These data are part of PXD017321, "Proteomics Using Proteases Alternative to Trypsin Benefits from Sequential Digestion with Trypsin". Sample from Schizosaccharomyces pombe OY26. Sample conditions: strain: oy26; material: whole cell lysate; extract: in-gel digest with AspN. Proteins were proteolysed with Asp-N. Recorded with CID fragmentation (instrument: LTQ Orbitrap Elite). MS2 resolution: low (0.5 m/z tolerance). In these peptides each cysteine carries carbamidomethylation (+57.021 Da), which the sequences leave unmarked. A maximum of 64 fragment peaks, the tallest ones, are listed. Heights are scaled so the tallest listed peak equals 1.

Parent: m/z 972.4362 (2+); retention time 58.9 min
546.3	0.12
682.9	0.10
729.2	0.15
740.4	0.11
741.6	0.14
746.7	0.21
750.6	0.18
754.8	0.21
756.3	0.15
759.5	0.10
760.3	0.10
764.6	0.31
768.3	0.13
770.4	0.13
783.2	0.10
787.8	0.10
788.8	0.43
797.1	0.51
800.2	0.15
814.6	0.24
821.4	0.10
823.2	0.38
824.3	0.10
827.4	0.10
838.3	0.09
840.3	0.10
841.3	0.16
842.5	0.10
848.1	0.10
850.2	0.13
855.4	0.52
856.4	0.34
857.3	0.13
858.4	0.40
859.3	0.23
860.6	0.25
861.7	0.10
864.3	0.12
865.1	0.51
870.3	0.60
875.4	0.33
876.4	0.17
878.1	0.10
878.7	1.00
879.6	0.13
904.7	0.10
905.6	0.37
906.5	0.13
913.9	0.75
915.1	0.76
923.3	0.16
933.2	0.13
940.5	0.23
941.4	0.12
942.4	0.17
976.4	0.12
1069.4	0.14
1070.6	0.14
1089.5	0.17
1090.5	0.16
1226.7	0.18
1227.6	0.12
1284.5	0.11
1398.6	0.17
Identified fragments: 546.3 [y5], 770.4 [y7-18 or y14-18^2], 797.1 [b15^2], 823.2 [y15^2], 827.4 [a8], 838.3 [b8-17], 855.4 [b8], 856.4 [b8 13C], 858.4 [y16^2 or y8-17], 875.4 [y8], 876.4 [y8 13C], 913.9 [b17^2], 915.1 [y17^2], 976.4 [y9], 1069.4 [b10], 1089.5 [y10], 1226.7 [y11], 1227.6 [y11 13C], 1284.5 [b12], 1398.6 [b13]
Top candidate: DIASGNCHITSQNHGYAV
Match probability: 0.99
Chemical formula: C80H122N26O29S
Calculated mass: 1942.8592 Da
Precursor mass error: -0.7 ppm
Explained intensity: 40%
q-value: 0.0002
Species: Schizosaccharomyces pombe
Neutral mass: 1942.858 Da
Order not fixed by the main ion series: I2-A3, S4-C7, S11-Q12, H14-G15, Y16-A17